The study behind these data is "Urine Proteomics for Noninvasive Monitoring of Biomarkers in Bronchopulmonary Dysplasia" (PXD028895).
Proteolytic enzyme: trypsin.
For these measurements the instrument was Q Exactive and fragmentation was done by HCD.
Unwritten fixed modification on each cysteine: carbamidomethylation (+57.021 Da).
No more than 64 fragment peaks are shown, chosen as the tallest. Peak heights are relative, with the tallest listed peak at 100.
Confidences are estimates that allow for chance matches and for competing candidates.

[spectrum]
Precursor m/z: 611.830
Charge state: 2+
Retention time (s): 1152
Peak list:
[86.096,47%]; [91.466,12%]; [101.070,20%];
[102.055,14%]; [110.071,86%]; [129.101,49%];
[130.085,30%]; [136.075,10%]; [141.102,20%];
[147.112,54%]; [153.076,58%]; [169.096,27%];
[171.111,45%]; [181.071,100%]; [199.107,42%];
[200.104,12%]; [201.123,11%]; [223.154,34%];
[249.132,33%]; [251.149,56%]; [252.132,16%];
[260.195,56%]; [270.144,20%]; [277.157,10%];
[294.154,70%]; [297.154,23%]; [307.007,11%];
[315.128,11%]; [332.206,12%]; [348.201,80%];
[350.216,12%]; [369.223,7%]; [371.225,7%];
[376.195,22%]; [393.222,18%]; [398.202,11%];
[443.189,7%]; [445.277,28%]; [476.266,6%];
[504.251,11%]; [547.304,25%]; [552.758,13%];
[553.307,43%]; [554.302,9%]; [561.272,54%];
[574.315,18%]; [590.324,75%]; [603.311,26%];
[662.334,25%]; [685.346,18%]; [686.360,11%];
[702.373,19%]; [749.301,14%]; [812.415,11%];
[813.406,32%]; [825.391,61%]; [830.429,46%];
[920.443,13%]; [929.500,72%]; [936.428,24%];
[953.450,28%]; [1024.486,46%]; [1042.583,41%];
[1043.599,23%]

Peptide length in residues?
It contains 10 residues.

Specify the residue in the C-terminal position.
Lysine, K.

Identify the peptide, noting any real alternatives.
[Carbamyl]-HLVQQEGQLK [very likely]

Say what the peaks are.
147.112 is y1 | 260.195 is y2 | 445.277 is y4 | 574.315 is y5 | 702.373 is y6 | 830.429 is y7 | 929.500 is y8 | 1042.583 is y9 | 181.071 is b1 | 294.154 is b2 | 393.222 is b3 | 129.101 is y1-H2O | 130.085 is y1-NH3 | 371.225 is y3-NH3 | 685.346 is y6-NH3 | 812.415 is y7-H2O | 813.406 is y7-NH3 | 504.251 is b4-NH3 | 153.076 is a1 | 603.311 is precursor-NH3(2+) | 315.128 is internal QEG | 443.189 is internal QQEG | 86.096 is immonium L/I | 101.070 is immonium Q | 102.055 is immonium E | 110.071 is immonium H

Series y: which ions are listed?
y1, y2, y4, y5, y6, y7, y8 and y9.

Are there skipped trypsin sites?
Zero.

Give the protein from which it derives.
Involucrin (IVL, P07476), residues 395 to 404.